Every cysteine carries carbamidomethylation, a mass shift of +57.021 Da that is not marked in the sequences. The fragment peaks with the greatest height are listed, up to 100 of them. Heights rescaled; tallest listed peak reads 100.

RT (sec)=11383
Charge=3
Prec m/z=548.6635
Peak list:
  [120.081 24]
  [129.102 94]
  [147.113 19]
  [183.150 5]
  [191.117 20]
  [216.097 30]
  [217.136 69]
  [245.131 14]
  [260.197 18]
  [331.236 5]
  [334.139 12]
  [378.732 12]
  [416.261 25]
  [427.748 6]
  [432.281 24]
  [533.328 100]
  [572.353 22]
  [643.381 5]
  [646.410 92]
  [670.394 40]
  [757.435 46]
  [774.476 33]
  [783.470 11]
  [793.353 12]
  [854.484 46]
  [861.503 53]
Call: MLKPLSLSQLTTALK - 0.99
Modifications: none
Precursor error: -0.3 ppm
Backbone bonds with an ion: 10 of 14
From protein: UDP-N-acetylmuramoyl-tripeptide--D-alanyl-D-alanine ligase (murF, Q88N80)
Residues: 1-15
Taxon: Pseudomonas putida
Assigned peaks: y5 533.328, y1-H2O 129.102, y6 646.410, a2 217.136, y8 861.503, y7-NH3 757.435, b6 670.394, y7 774.476, int SQ 216.097, y4 432.281, y1 147.113, y2 260.197, b2 245.131, y7-H2O++ 378.732, b7 783.470, y3 331.236
Looks chimeric with: AFDFAQLPNAGVGLAR [z=3] - b3 334.139, y4 416.261, y6 572.353, y9 854.484

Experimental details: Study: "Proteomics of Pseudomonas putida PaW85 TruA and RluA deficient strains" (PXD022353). This one is from Pseudomonas putida KT2440. Conditions of this sample: strain: PaW85 (KT2440 isogenic); material: whole cells; genotype: wild type; medium: M9 glucose + casamino acids; time: mid-log phase. The proteins had been digested by trypsin. The spectra were recorded on LTQ Orbitrap XL.